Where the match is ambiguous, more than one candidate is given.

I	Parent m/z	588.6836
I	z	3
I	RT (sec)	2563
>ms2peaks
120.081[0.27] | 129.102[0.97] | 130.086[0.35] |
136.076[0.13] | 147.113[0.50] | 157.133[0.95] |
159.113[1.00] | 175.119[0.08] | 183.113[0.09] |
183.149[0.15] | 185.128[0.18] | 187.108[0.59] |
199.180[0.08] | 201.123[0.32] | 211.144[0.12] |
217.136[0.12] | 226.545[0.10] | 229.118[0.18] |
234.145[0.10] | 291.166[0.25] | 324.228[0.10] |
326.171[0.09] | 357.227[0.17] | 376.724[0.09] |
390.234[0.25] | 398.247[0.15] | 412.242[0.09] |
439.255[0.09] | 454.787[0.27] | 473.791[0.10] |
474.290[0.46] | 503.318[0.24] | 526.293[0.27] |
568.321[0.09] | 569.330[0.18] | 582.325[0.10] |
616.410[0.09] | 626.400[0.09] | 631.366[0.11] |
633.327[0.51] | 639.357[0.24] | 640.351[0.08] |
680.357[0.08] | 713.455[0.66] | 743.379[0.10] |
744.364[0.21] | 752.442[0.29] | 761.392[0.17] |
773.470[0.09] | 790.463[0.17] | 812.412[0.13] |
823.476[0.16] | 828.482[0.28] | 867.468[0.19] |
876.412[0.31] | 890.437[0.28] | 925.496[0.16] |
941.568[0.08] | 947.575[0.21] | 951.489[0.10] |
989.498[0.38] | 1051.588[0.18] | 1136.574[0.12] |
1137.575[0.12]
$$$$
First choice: AIGRKPEAIDPILVGSK (confidence 99%)
Molecular formula: C79H138N22O23
Calculated mass: 1763.0305 Da
Error: -0.9 ppm
Matched intensity: 55%
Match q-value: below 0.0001
Neutral mass: 1763.029 Da
Specificity: one end was not made by the enzyme
Assignments: 129.102 -> y1-H2O | 130.086 -> y1-NH3 | 147.113 -> y1 | 157.133 -> a2 | 183.149 -> internal PI-CO | 185.128 -> b2 | 187.108 -> y4-NH3^2 | 201.123 -> internal ID-CO | 211.144 -> internal PI | 229.118 -> internal ID | 234.145 -> y2 | 291.166 -> y3 | 324.228 -> internal PIL | 326.171 -> internal IDP | 357.227 -> y7^2 | 376.724 -> b7^2 | 390.234 -> y4 | 398.247 -> b4 | 412.242 -> b8^2 | 439.255 -> internal IDPI | 503.318 -> y5 | 526.293 -> b10^2 | 631.366 -> b12^2 | 713.455 -> y7 | 752.442 -> b7 | 790.463 -> y15^2 | 823.476 -> b8 | 828.482 -> y8 | 941.568 -> y9 | 1051.588 -> b10

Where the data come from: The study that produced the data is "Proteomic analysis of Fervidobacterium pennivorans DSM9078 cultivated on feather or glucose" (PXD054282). The sample is from Fervidobacterium pennivorans DSM 9078. Conditions of this sample: strain: DSM 9078; genome: CP003260. The protease here was trypsin. Tandem mass spectra were obtained on Orbitrap Exploris 480.